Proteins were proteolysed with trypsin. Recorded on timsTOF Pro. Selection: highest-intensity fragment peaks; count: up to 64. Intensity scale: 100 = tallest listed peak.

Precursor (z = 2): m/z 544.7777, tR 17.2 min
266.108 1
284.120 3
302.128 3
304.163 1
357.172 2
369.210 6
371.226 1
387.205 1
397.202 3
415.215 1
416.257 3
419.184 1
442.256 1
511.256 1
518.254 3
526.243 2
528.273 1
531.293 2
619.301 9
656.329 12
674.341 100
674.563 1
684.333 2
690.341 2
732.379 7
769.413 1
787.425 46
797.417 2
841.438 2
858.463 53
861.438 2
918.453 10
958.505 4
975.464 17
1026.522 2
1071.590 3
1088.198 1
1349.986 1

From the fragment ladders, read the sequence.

The 2+ precursor at m/z 544.7777 corresponds to a neutral mass of 1087.541 Da.

With water plus a proton (19.018) as the starting point, the y ladder from the C-terminus reads:
y2 304.163: +285.145 = possibly E + R, or V + W (order not shown)
y3 419.184: +115.021 = D
y4 518.254: +99.070 = V
y5 619.301: +101.047 = T
y6 732.379: +113.078 = L/I
y7 861.438: +129.059 = E
y8 918.453: +57.015 = G
y9 975.464: +57.011 = G
From the end of the y ladder to the whole peptide (MH+): 113.08 = L/I

That gives LGGELTVD{285.145}; these steps do not settle the rest. L is written for L/I.

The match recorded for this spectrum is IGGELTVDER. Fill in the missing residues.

285.145: ER, 285.144 by calculation
Peptide mass: 1087.551 Da (calculated).

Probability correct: 0.99
Annotated peaks: 304.163 -> y2 | 357.172 -> b4 | 419.184 -> y3 | 518.254 -> y4 | 619.301 -> y5 | 732.379 -> y6 | 861.438 -> y7 | 918.453 -> y8 | 975.464 -> y9